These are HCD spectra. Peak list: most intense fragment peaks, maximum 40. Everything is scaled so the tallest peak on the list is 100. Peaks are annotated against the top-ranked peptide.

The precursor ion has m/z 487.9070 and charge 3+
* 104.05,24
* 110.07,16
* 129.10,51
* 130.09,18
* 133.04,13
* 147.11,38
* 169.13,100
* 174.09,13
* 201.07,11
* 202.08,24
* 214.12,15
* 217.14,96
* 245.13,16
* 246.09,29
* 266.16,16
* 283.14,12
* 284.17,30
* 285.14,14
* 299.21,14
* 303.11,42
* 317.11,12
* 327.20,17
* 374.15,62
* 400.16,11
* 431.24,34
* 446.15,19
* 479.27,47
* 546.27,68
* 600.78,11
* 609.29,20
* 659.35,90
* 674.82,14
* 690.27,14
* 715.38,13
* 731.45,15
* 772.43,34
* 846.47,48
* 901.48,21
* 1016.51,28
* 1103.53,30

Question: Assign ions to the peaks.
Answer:
| m/z | ion |
|---|---|
| 104.05 | imm. M |
| 110.07 | imm. H |
| 129.10 | y1-H2O |
| 130.09 | y1-NH3 |
| 147.11 | y1 |
| 174.09 | int(NS-CO) |
| 202.08 | int(NS) |
| 217.14 | a2 |
| 245.13 | b2 |
| 246.09 | int(MN) |
| 266.16 | y2-H2O |
| 284.17 | y2 |
| 285.14 | int(FH) |
| 317.11 | int(NSD) |
| 400.16 | int(DFH) |
| 431.24 | y3 |
| 446.15 | int(NSDE) |
| 546.27 | y4 |
| 600.78 | y10-NH3++ |
| 609.29 | y10++ |
| 659.35 | y5 |
| 674.82 | y11++ |
| 690.27 | b6 |
| 772.43 | y6 |
| 901.48 | y7 |
| 1016.51 | y8 |
| 1103.53 | y9 |

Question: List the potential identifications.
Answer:
1. IMNSDEIIDFHK: secure

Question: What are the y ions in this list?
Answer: y1, y2, y3, y4, y5, y6, y7, y8, y9, y10 and y11.

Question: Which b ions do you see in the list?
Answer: b2 and b6.

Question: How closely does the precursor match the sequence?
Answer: theoretical_mz=487.9063; error=+1.5 ppm.

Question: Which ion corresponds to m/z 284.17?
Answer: Peak at m/z 284.17, assigned y2: the last 2 residues (HK), charge 1+.